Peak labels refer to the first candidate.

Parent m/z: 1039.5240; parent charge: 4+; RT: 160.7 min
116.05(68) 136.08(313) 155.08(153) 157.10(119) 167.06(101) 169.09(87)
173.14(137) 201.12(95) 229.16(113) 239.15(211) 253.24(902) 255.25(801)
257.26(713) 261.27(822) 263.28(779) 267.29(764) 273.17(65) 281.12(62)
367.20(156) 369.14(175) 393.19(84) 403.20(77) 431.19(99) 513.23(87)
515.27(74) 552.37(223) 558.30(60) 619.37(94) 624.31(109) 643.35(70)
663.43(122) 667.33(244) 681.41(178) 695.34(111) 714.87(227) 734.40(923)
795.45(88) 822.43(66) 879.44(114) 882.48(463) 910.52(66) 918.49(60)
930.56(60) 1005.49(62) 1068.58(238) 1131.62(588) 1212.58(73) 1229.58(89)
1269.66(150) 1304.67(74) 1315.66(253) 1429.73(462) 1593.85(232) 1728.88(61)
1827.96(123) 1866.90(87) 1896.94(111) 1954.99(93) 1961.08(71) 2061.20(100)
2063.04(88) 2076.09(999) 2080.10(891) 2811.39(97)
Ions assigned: y2 552.37, y3 681.41, y4 795.45, y5 882.48, y7 1068.58, y15 1954.99, b3 619.37, b4 734.40, b6 918.49, b9-NH3 1229.58, b10-H2O 1315.66, b11-NH3 1429.73, QSSQ internal 431.19, PSNVD internal 513.23, imm(Y) 136.08
Putative peptide: [+304.2071]-SNLDPSNVDSLFYAAQSSQVLSGC[+57.0215]EISVSNETK[+304.2071] (0.90)
Elemental formula: C165[13C]14H286N42[15N]4O64S; Calculated monoisotopic mass: 4154.0611 Da; Intensity explained: 24%; Cleavages seen: 9 of 32; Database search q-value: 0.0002; Precursor neutral mass: 4154.067 Da; Order not shown by the fragments: S1-L3, P5-S6, N7-S18, Q19-I26, S27-V28, T32-K33

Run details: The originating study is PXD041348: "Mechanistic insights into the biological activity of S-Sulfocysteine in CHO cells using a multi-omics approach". The specimen is from Cricetulus griseus. Conditions of this sample: run type: fraction series; strain: CHO-K1 GS; material: cells; extract: tryptic peptides, high pH reversed-phase fraction; fraction: fraction 3. Digest: trypsin. Measurements were performed with timsTOF Pro as the instrument.